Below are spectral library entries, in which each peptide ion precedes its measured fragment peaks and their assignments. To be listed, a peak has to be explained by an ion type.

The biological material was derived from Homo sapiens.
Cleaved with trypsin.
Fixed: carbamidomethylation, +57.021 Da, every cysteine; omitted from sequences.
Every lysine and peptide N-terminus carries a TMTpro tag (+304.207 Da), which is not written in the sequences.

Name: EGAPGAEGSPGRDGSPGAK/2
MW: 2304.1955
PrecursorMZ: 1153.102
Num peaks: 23
305.213 7 tag ion
406.262 7 a1
434.256 20 b1
451.319 17 y1
491.277 22 b2
499.213 7 internal PGAEGS
534.319 17 a3
562.314 29 b3
570.262 7 internal PGRDGS
676.430 32 y4
743.365 8 b13(2+)
787.427 8 b6
820.483 36 y6
916.469 6 b7
935.508 10 y7
1060.521 10 b9
1228.664 6 y10-NH3
1245.684 20 y10
1370.696 14 b12
1485.721 100 b13
1743.887 16 y16
1744.891 24 y16 isotope
1871.945 6 y18
Probability correct: 99%